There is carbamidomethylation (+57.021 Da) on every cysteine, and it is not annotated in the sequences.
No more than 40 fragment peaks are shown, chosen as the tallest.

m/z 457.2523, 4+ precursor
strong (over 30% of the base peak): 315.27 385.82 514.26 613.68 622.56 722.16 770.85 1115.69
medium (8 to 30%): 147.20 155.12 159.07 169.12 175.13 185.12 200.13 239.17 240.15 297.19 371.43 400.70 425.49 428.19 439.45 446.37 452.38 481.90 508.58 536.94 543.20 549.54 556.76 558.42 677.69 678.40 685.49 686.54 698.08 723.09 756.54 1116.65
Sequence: GAASPAQKGTSNATRIPAK [near certain]
Calculated monoisotopic mass: 1824.9806 Da; Precursor error: -0.3 ppm; Explained intensity: 54%; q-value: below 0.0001; Protein match: Microtubule-associated protein tau (Mapt, P10637); Protein's organism: Mus musculus; Observed mass: 1824.980 Da
Assignments:
147.20: y1
315.27: y3
428.19: y4
685.49: y6
756.54: y7
1115.69: y11
558.42: y11++
622.56: y12++
686.54: y13++
722.16: y14++
481.90: y14+++
770.85: y15++
514.26: y15+++
543.20: y16+++
200.13: b3
297.19: y3-H2O
549.54: y11-H2O++
1116.65: y11 M+1

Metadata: Species: Mus musculus. The proteins were cleaved with trypsin. Expect fragment mass errors of up to 0.5 m/z.